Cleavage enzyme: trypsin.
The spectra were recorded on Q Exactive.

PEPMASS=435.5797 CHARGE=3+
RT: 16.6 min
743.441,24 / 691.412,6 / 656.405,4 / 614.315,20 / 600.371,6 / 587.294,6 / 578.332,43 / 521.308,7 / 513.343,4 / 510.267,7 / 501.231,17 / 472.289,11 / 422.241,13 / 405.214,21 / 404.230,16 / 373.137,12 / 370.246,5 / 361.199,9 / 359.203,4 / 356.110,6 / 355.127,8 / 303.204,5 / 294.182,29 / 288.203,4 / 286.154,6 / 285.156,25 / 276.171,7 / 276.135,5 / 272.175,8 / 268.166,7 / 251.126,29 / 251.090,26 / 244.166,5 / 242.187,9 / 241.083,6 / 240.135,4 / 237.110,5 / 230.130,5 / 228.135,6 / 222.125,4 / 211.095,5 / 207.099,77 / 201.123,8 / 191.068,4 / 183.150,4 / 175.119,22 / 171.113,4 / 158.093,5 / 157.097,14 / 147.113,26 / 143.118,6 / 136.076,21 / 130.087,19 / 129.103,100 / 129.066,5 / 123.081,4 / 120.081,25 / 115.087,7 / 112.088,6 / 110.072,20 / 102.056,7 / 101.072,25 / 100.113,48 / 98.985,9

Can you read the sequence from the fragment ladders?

The precursor at m/z 435.5797, charge 3+, has a neutral mass of 1303.717 Da.

The y series goes from the C-terminus, and its starting value is water plus a proton (19.018):
y1 147.113: +128.095 = K
y2 294.182: +147.069 = F
y3 422.241: +128.059 = Q
y4 521.308: +99.067 = V
y5 578.332: +57.024 = G
y6 691.412: +113.080 = L/I
From the end of the y ladder to the whole peptide (MH+): 613.31 = a gap (residues unknown)

b series (read from the N-terminus; start 1.007, a proton):
b2 242.187: +241.180 = a mass that would fit K + L/I
b3 370.246: +128.059 = Q
b5 614.315: +244.069 = a mass that would fit D + E, or M(+15.99) + P

What the steps support is [241.180]Q[244.069]LGVQFK; they leave the rest open. L = Leu or Ile.

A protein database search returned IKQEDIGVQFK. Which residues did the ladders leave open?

IK accounts for the 241.180 gap (calc. 241.179).
ED accounts for the 244.069 gap (calc. 244.070).
Calculated mass 1303.714 Da; observed 1303.717 Da.

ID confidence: 0.99
Fragment annotation:
ion	m/z
Q immonium	101.072
E immonium	102.056
F immonium	120.081
y1-H2O	129.103
y1-NH3	130.087
y1	147.113
b2	242.187
y2-H2O	276.171
int GVQ	285.156
y2	294.182
int QED-H2O	355.127
b3	370.246
int QED	373.137
y3-H2O	404.230
y3-NH3	405.214
y3	422.241
int KQED	501.231
y4	521.308
y5	578.332
b5	614.315
y6	691.412